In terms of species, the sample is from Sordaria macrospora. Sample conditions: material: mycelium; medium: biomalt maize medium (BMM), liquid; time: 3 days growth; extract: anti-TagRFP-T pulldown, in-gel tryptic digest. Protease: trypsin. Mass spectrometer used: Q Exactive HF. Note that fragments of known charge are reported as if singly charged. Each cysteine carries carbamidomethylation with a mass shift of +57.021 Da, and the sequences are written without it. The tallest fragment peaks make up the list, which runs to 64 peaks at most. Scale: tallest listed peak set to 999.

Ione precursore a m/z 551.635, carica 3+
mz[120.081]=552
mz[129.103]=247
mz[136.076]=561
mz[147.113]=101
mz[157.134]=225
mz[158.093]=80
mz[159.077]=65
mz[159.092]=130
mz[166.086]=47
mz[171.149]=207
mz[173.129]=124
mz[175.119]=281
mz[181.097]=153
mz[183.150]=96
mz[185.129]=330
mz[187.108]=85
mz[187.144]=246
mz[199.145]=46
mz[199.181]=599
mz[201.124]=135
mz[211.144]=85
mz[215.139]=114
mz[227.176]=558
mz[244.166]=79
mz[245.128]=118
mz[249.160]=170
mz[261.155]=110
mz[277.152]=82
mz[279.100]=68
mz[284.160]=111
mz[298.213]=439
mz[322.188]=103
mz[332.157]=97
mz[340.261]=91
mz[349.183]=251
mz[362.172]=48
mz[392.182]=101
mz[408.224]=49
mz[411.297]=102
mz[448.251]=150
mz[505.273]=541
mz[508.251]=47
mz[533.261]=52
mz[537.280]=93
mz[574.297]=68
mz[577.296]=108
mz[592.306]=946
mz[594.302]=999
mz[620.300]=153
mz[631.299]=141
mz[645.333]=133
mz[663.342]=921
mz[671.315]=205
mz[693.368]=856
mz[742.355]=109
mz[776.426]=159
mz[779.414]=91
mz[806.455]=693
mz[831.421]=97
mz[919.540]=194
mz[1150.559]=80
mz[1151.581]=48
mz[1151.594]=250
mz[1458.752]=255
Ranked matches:
1) LLIYSAS[Formyl]TLASGVSSR | 0.35
2) LLIYS[Formyl]ASTLASGVSSR | 0.35
3) LLIYSAST[Formyl]LASGVSSR | 0.20
Peak assignments (top candidate):
immonium Y 136.076
y1-NH3 158.093
y1 175.119
a2 199.181
b2 227.176
y2-NH3 245.128
y3-NH3 332.157
b3 340.261
y3 349.183
y4 448.251
y5 505.273
y6-H2O 574.297
y6 592.306
y7-H2O 645.333
y7 663.342
b7 776.426